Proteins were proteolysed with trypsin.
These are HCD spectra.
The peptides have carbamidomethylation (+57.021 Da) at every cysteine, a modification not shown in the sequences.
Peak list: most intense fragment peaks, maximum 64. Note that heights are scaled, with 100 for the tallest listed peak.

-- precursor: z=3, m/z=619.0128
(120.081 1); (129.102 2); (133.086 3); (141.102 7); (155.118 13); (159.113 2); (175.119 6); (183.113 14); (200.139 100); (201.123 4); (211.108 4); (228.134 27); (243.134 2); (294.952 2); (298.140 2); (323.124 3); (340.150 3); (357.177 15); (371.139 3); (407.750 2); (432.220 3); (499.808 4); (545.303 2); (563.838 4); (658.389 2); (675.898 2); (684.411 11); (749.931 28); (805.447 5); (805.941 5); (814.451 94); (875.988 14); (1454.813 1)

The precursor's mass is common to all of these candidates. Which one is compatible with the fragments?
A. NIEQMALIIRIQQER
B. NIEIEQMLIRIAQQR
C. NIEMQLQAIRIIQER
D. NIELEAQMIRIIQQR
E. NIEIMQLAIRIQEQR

Answer: C

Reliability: firm, 99%
Ions assigned:
175.119 → y1
200.139 → a2
211.108 → b2-17
228.134 → b2
243.134 → internal IE
340.150 → b3-17
357.177 → b3
407.750 → y6^2+
432.220 → y3
499.808 → y8^2+
545.303 → y4
563.838 → y9^2+
658.389 → y5
675.898 → y11-17^2+
684.411 → y11^2+
749.931 → y12^2+
805.447 → y13-18^2+
805.941 → y13-17^2+
814.451 → y13^2+